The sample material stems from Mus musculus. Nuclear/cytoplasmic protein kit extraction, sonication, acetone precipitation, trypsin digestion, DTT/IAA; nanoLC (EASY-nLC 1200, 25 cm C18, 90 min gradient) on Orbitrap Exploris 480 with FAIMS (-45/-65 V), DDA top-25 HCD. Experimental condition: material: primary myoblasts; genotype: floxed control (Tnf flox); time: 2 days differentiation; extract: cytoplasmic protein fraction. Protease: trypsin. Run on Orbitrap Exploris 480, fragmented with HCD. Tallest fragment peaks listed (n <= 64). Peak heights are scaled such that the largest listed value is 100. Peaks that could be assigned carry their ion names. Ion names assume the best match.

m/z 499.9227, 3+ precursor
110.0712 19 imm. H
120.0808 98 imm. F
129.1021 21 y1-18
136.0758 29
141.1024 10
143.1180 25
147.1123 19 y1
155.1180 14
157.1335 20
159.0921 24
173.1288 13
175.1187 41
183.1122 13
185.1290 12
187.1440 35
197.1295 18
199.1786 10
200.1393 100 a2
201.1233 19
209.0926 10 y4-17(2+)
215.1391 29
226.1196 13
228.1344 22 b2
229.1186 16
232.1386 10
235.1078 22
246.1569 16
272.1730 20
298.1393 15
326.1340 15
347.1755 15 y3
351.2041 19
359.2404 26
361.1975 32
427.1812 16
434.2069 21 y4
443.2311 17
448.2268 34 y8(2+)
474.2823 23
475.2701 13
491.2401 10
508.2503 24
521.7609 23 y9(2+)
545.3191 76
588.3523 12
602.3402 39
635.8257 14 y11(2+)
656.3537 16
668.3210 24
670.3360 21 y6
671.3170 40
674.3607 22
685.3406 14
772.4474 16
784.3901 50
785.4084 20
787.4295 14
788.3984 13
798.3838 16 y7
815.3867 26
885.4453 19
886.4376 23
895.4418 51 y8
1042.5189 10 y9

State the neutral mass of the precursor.
Evaluating 3 × (m/z − 1.00728) gives 1496.746 Da.

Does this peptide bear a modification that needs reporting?
Negative.

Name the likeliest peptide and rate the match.
NILDFPQHVSPCK
How sure: 0.99